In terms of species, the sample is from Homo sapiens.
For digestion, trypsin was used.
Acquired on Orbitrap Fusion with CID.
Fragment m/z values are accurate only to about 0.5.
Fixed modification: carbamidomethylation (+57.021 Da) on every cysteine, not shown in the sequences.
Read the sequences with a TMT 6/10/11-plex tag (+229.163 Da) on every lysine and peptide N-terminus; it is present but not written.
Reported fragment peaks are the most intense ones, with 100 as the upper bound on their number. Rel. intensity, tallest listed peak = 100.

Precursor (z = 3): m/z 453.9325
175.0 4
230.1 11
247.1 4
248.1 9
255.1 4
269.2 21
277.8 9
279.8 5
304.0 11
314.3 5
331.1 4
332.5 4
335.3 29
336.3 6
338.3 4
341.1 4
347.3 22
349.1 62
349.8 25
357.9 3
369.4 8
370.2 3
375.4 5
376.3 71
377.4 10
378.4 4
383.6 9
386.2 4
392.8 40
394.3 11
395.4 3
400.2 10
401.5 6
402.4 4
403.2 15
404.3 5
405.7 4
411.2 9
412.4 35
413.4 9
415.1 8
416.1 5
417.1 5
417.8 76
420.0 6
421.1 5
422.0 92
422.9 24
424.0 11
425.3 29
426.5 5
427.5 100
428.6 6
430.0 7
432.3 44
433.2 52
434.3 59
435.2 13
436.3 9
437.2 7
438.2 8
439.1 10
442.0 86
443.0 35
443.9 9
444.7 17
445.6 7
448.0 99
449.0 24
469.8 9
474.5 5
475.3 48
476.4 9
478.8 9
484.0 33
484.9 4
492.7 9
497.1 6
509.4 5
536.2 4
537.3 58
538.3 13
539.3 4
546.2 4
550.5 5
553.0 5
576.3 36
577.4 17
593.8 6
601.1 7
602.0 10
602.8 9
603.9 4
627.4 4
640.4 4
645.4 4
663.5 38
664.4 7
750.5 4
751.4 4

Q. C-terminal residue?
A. K, that is, lysine.

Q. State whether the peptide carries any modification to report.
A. Negative.

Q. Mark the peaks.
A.
mz,ion
376.3,y1
475.3,y2
576.3,y3
663.5,y4
412.4,y5++
400.2,b2
269.2,b3++
349.1,b4++
392.8,b5++
492.7,b7++
537.3,b3 or y7++
448.0,precursor-H2O+++
377.4,y1 isotope
476.4,y2 isotope
577.4,y3 isotope
664.4,y4 isotope

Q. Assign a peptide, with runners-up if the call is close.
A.
1. GLHCSTVK - 98%

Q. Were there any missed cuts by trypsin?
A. No.

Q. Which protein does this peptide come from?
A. Integrator complex subunit 8 (INTS8, Q75QN2), residues 577 to 584.

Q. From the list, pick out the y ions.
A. y1, y2, y3, y4 and y5.

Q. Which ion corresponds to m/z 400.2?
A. m/z 400.2 is b2: the first 2 residues (GL), charge 1+.